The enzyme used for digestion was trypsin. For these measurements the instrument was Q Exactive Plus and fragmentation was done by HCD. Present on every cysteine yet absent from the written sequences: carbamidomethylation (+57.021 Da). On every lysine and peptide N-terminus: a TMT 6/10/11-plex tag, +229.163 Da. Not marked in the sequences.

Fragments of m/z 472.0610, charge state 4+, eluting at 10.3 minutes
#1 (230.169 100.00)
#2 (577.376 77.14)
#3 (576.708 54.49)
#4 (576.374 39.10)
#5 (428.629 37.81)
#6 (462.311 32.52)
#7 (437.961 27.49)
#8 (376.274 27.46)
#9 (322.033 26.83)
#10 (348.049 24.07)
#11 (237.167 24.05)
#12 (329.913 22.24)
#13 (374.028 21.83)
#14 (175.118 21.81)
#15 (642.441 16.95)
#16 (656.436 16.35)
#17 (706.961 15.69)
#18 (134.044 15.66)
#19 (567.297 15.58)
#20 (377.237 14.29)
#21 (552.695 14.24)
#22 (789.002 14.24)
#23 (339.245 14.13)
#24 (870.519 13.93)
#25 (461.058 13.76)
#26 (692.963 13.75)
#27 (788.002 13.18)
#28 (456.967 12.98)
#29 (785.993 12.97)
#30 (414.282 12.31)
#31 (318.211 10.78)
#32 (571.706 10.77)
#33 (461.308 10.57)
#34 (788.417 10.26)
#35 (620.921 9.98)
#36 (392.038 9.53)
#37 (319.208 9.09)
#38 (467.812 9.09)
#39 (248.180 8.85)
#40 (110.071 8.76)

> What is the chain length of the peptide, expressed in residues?
The peptide is 10 residues long.

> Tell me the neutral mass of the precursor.
1884.215 Da, found by subtracting 1.00728 from the m/z and multiplying the difference by 4.

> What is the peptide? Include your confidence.
AKKPAGATPK
Est. probability: 0.90
Alternatives: none close

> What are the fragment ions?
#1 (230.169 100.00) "cleaved tag"
#2 (577.376 77.14) "unknown"
#3 (576.708 54.49) "unknown"
#4 (576.374 39.10) "unknown"
#5 (428.629 37.81) "unknown"
#6 (462.311 32.52) "unknown"
#7 (437.961 27.49) "b7^3"
#8 (376.274 27.46) "y1"
#9 (322.033 26.83) "unknown"
#10 (348.049 24.07) "unknown"
#11 (237.167 24.05) "y2^2"
#12 (329.913 22.24) "unknown"
#13 (374.028 21.83) "unknown"
#14 (175.118 21.81) "unknown"
#15 (642.441 16.95) "unknown"
#16 (656.436 16.35) "b7^2"
#17 (706.961 15.69) "b8^2"
#18 (134.044 15.66) "unknown"
#19 (567.297 15.58) "unknown"
#20 (377.237 14.29) "unknown"
#21 (552.695 14.24) "unknown"
#22 (789.002 14.24) "unknown"
#23 (339.245 14.13) "b3^3"
#24 (870.519 13.93) "y7"
#25 (461.058 13.76) "unknown"
#26 (692.963 13.75) "unknown"
#27 (788.002 13.18) "unknown"
#28 (456.967 12.98) "unknown"
#29 (785.993 12.97) "unknown"
#30 (414.282 12.31) "b6^3"
#31 (318.211 10.78) "unknown"
#32 (571.706 10.77) "unknown"
#33 (461.308 10.57) "unknown"
#34 (788.417 10.26) "unknown"
#35 (620.921 9.98) "b6^2"
#36 (392.038 9.53) "unknown"
#37 (319.208 9.09) "unknown"
#38 (467.812 9.09) "p-NH3^4"
#39 (248.180 8.85) "unknown"
#40 (110.071 8.76) "unknown"

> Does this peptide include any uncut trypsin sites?
No cut occurred after K2, so the count is 1.